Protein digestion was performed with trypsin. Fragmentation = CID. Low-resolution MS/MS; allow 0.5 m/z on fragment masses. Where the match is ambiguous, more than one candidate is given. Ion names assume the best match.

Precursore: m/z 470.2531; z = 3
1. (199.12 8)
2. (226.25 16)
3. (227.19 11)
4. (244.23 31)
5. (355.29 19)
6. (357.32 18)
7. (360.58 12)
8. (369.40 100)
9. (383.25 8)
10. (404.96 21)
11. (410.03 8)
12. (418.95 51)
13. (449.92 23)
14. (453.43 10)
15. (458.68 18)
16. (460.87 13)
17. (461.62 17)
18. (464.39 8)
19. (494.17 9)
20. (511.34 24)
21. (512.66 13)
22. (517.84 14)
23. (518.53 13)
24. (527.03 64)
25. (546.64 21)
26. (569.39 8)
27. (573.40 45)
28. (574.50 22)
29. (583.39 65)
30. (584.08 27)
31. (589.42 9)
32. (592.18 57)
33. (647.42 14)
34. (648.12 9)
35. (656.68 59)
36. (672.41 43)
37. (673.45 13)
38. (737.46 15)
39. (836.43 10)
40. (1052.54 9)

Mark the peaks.
- a2, 199.12
- y2-H2O, 226.25
- y2, 244.23
- a3, 355.29
- y3, 357.32
- b6(2+), 369.40
- b3, 383.25
- b7(2+), 418.95
- y8(2+), 449.92
- b8-H2O(2+), 453.43
- prec-H2O(3+), 464.39
- b4, 511.34
- b9-H2O(2+), 517.84
- b9(2+), 527.03
- y5, 573.40
- y5 13C, 574.50
- b10(2+), 583.39
- y10(2+), 592.18
- y11-H2O(2+), 647.42
- y11(2+), 656.68
- y6, 672.41
- y6 13C, 673.45
- b6, 737.46
- b7, 836.43
- b9, 1052.54

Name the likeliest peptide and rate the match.
1. PERQPEVSEIPK - 0.99

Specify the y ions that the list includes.
y2, y3, y5, y6, y8, y10 and y11.

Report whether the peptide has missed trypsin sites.
Total missed: 1 (after R3).